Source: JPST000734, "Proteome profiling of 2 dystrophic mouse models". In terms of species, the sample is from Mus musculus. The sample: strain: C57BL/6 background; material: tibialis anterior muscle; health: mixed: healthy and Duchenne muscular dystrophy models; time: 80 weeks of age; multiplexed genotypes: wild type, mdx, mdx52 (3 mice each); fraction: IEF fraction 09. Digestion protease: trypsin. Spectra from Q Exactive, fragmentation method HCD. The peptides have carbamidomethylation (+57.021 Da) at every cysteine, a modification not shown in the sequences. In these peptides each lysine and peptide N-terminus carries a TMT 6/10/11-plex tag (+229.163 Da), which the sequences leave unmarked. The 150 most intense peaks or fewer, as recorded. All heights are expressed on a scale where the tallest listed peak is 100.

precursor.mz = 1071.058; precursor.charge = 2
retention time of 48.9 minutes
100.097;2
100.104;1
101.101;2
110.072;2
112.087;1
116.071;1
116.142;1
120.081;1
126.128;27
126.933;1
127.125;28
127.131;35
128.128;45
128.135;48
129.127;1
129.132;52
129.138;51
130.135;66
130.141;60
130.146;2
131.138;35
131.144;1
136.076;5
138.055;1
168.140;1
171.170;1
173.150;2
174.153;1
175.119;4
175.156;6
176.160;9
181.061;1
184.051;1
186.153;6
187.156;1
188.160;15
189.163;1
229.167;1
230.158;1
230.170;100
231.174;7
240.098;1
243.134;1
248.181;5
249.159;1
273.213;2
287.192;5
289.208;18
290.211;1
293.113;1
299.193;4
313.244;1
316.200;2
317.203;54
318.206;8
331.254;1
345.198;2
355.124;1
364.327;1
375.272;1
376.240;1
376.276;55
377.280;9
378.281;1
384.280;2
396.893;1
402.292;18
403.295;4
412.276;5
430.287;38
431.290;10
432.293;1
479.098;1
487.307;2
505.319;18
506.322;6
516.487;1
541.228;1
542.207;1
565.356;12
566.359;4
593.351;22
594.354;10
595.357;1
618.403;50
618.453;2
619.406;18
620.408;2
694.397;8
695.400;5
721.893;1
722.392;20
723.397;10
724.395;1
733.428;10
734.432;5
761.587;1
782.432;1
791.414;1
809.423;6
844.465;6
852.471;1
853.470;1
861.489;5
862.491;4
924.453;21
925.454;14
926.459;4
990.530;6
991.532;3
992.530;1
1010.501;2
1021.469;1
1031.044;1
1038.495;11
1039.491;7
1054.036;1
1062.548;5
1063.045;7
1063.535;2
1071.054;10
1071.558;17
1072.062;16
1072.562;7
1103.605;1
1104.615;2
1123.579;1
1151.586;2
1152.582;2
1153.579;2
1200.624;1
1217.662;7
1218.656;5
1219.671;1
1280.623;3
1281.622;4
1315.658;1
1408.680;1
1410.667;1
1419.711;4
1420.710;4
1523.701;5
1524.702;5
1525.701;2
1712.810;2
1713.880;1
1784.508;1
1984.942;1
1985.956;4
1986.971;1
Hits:
1. SLYESDNLEQDLEK [99%]
Share of listed intensity explained: 91%; Bond coverage: 13 of 13; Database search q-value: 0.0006; Protein's organism: Mus musculus; Stretches of unproven order: none
Assignments:
- reporter, 126.128
- reporter, 127.125
- reporter, 127.131
- reporter, 128.128
- reporter, 128.135
- reporter, 129.127
- reporter, 129.132
- reporter, 129.138
- reporter, 130.135
- reporter, 130.141
- reporter, 130.146
- reporter, 131.138
- reporter, 131.144
- imm. Y, 136.076
- intact tag, 230.170
- intact tag+i, 231.174
- int. LE, 243.134
- a(1), 289.208
- a(1)+i, 290.211
- int. YE, 293.113
- b(1), 317.203
- b(1)+i, 318.206
- y(1), 376.276
- y(1)+i, 377.280
- y(1)+2i, 378.281
- a(2), 402.292
- a(2)+i, 403.295
- b(2)-H2O, 412.276
- b(2), 430.287
- b(2)+i, 431.290
- b(2)+2i, 432.293
- y(2)-H2O, 487.307
- y(2), 505.319
- y(2)+i, 506.322
- a(3), 565.356
- a(3)+i, 566.359
- b(3), 593.351
- b(3)+i, 594.354
- b(3)+2i, 595.357
- y(3), 618.403
- y(3)+i, 619.406
- y(3)+2i, 620.408
- a(4), 694.397
- a(4)+i, 695.400
- b(4), 722.392
- b(4)+i, 723.397
- b(4)+2i, 724.395
- y(4), 733.428
- y(4)+i, 734.432
- b(5)-H2O, 791.414
- b(5), 809.423
- y(5)-NH3, 844.465
- y(5), 861.489
- y(5)+i, 862.491
- b(6), 924.453
- b(6)+i, 925.454
- b(6)+2i, 926.459
- y(6), 990.530
- y(6)+i, 991.532
- y(6)+2i, 992.530
- a(7), 1010.501
- b(7)-NH3, 1021.469
- b(7), 1038.495
- b(7)+i, 1039.491
- prec-NH3^2, 1062.548
- prec-NH3^2+i, 1063.045
- prec^2, 1071.054
- prec^2+i, 1071.558
- prec^2+2i, 1072.062
- prec^2+3i, 1072.562
- y(7), 1103.605
- y(7)+i, 1104.615
- a(8), 1123.579
- b(8), 1151.586
- b(8)+i, 1152.582
- b(8)+2i, 1153.579
- y(8)-NH3, 1200.624
- y(8), 1217.662
- y(8)+i, 1218.656
- b(9), 1280.623
- b(9)+i, 1281.622
- y(9)-NH3, 1315.658
- b(10), 1408.680
- y(10), 1419.711
- y(10)+i, 1420.710
- b(11), 1523.701
- b(11)+i, 1524.702
- b(11)+2i, 1525.701